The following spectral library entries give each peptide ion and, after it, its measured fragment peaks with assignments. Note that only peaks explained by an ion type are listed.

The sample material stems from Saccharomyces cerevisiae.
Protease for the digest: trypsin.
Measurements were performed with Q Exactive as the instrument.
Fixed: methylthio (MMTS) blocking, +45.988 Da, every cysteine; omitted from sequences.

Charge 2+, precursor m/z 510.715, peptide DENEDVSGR
72.082 ... 53 immonium V, 84.045 ... 49 immonium E-H2O, 87.056 ... 20 immonium N, 88.040 ... 57 a_1, 102.055 ... 29 immonium E, 175.119 ... 61 y_1,
217.081 ... 100 a_2, 232.141 ... 17 y_2, 245.078 ... 26 b_2, 319.173 ... 74 y_3, 359.121 ... 19 b_3, 418.242 ... 68 y_4,
533.268 ... 55 y_5, 662.306 ... 22 y_6, 776.353 ... 22 y_7
Confidence: 99%

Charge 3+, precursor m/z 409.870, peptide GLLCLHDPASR
86.097 ... 100 immonium L/I, 110.071 ... 24 immonium H, 143.118 ... 45 a_2, 171.112 ... 8 b_2, 175.119 ... 19 y_1, 225.096 ... 8 int HD-CO,
235.092 ... 6 int LC-CO, 253.092 ... 7 int HD, 263.088 ... 6 int LC, 341.666 ... 14 y_6++, 430.239 ... 42 y_4, 472.707 ... 5 y_8++,
545.267 ... 11 y_5, 682.320 ... 6 y_6
Confidence: 99%

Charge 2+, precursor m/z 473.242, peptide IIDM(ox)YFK
84.081 ... 6 immonium K-NH3, 86.097 ... 100 immonium L/I, 88.039 ... 3 immonium D, 120.081 ... 4 immonium F, 129.102 ... 6 y_1-H2O, 130.086 ... 3 y_1-NH3,
136.075 ... 6 immonium Y, 147.112 ... 6 y_1, 199.179 ... 21 a_2, 227.174 ... 3 b_2, 263.068 ... 6 int DM(ox), 294.179 ... 6 y_2,
426.131 ... 4 int DM(ox)Y, 457.242 ... 9 y_3, 604.276 ... 3 y_4, 655.303 ... 10 y_5-CH4SO, 719.301 ... 12 y_5, 768.388 ... 6 y_6-CH4SO,
832.385 ... 10 y_6
Confidence: 99%

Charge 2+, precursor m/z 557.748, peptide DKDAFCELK
84.045 ... 17 immonium E-H2O, 84.081 ... 34 immonium K-NH3, 86.097 ... 100 immonium L/I, 102.055 ... 8 immonium E, 120.081 ... 34 immonium F, 129.102 ... 86 y_1-H2O,
130.086 ... 14 y_1-NH3, 147.112 ... 27 y_1, 226.118 ... 16 b_2-H2O, 244.129 ... 5 b_2, 260.196 ... 15 y_2, 359.155 ... 6 b_3,
538.235 ... 6 y_4, 685.301 ... 6 y_5, 756.337 ... 11 y_6, 871.366 ... 21 y_7
Confidence: 99%

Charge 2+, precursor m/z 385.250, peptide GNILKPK
70.066 ... 29 immonium P, 84.081 ... 61 immonium K-NH3, 86.097 ... 100 immonium L/I, 129.102 ... 78 y_1-H2O, 130.086 ... 77 y_1-NH3, 147.112 ... 28 y_1,
155.044 ... 12 b_2-NH3, 172.071 ... 37 b_2, 226.154 ... 15 y_2-H2O, 244.165 ... 62 y_2, 372.259 ... 17 y_3, 485.343 ... 19 y_4,
598.424 ... 11 y_5
Confidence: 99%